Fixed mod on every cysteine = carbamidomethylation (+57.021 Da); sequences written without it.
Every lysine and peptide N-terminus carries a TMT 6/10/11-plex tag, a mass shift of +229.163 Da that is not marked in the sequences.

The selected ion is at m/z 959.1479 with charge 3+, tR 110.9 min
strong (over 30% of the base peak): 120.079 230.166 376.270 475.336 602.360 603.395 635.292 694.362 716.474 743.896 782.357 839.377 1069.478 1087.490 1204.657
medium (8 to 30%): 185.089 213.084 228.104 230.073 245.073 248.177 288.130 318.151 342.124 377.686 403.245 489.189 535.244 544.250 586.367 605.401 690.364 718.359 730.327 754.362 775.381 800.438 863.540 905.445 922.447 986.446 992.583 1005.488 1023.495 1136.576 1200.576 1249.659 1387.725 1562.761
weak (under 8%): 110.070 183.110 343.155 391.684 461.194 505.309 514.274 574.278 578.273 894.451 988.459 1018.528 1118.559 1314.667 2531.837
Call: SNM(ox)GFGFTIIGGDEPDEFLQVK
Confidence: 0.99
Modified residues: oxidation on M3; Calculated mass: 2874.4515 Da; Precursor mass error: -10.3 ppm; Residues whose order the peaks leave open: S1-M3, G11-E14, P15-D16
Fragment assignments: 120.079 imm(F), 185.089 int(PD-CO), 213.084 int(PD), 230.073 int(GGD), 230.166 cleaved tag, 245.073 int(DE), 342.124 int(DEP), 343.155 int(IGGD), 376.270 y1, 403.245 a2, 475.336 y2, 489.189 int(PDEF), 514.274 b3-CH4SO, 578.273 b3, 586.367 y3-NH3, 603.395 y3, 635.292 b4, 716.474 y4, 718.359 b5-CH4SO, 730.327 int(PDEFLQ), 754.362 a5, 775.381 b6-CH4SO, 782.357 b5, 839.377 b6, 863.540 y5, 922.447 b7-CH4SO, 986.446 b7, 992.583 y6, 1023.495 b8-CH4SO, 1069.478 b8-H2O, 1087.490 b8, 1136.576 b9-CH4SO, 1200.576 b9, 1204.657 y8, 1249.659 b10-CH4SO, 1562.761 y12

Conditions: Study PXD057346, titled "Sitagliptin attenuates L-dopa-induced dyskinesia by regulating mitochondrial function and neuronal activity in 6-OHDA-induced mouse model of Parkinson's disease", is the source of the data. The sample originates from Mus musculus. The sample: run type: fraction series; material: striatum; mixed conditions: vehicle + L-dopa and sitagliptin + L-dopa; fraction: fraction 05. Digestion: trypsin. For these measurements the instrument was Orbitrap Exploris 240 and fragmentation was done by HCD.